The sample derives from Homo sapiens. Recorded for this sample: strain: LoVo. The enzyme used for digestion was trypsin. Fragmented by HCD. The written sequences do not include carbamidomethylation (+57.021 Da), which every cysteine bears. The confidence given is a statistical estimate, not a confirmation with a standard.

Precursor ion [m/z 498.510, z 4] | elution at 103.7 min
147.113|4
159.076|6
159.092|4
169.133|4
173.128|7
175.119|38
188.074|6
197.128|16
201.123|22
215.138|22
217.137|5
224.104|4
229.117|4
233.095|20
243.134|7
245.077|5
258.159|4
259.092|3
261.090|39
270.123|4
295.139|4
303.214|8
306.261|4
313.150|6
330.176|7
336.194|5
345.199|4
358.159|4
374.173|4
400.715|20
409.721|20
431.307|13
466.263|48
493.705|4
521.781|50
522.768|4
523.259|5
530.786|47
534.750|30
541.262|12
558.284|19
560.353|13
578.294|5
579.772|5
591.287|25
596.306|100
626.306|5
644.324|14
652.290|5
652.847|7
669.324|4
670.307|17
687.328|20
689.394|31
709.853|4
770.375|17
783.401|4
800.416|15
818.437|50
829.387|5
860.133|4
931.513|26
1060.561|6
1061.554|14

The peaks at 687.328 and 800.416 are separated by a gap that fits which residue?
A residue mass of 113.084, that of leucine or isoleucine (L/I), matches the observed gap of 113.088.

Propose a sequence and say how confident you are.
(carb)-KSALDEIMEIEEEKKR
Confidence: near certain

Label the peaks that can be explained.
159.076 internal-SA, 175.119 y1, 201.123 internal-LD-CO, 215.138 internal-EI-CO, 229.117 internal-LD, 233.095 internal-ME-CO, 243.134 internal-EI, 245.077 internal-DE, 259.092 internal-EE, 261.090 internal-ME, 303.214 y2, 313.150 b3-NH3, 330.176 b3, 336.194 y5-H2O 2+, 345.199 y5 2+, 358.159 internal-LDE, 374.173 internal-EIM, 400.715 b7 2+, 409.721 y6 2+, 431.307 y3, 466.263 y7 2+, 521.781 y8-H2O 2+, 530.786 y8 2+, 541.262 b5-NH3, 558.284 b5, 560.353 y4, 578.294 y14 3+, 596.306 y9 2+, 644.324 y10-NH3 2+, 652.847 y10 2+, 669.324 b6-H2O, 670.307 b6-NH3, 687.328 b6, 689.394 y5, 800.416 b7, 818.437 y6, 931.513 y7, 1060.561 y8

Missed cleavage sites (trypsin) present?
3 missed: after K1, K14 and K15.